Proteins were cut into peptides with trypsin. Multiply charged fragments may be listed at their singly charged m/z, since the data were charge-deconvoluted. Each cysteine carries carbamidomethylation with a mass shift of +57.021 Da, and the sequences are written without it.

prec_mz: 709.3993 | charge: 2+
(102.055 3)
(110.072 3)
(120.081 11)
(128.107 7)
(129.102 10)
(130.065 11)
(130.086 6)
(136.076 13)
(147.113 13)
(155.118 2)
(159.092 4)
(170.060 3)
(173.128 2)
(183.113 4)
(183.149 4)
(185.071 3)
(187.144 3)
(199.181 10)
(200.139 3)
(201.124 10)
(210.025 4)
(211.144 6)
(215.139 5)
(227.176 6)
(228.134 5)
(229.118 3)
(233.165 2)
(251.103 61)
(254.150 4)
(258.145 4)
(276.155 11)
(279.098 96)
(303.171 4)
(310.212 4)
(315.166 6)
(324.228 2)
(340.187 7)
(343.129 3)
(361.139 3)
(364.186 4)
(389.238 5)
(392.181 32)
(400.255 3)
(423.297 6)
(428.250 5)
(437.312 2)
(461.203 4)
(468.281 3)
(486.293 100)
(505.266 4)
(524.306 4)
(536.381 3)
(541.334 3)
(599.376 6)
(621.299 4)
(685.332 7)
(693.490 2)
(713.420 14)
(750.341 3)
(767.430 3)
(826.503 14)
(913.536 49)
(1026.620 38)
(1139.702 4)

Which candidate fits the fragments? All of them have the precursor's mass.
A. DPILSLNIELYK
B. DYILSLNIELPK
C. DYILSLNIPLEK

Choose C, DYILSLNIPLEK.

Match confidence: 99%
Fragment matches: 102.055 is E immonium, 129.102 is y1-H2O, 130.086 is y1-NH3, 136.076 is Y immonium, 147.113 is y1, 173.128 is internal LS-CO, 183.113 is internal LS-H2O, 183.149 is internal IP-CO, 199.181 is internal IL-CO, 200.139 is internal LN-CO, 201.124 is internal LS, 211.144 is internal IP, 227.176 is internal IL, 228.134 is internal LN, 251.103 is a2, 258.145 is y2-H2O, 276.155 is y2, 279.098 is b2, 315.166 is internal SLN, 324.228 is internal IPL, 340.187 is internal PLE, 364.186 is a3, 389.238 is y3, 392.181 is b3, 428.250 is internal LSLN, 468.281 is y4-H2O, 486.293 is y4, 505.266 is b4, 599.376 is y5, 713.420 is y6, 826.503 is y7, 913.536 is y8, 1026.620 is y9, 1139.702 is y10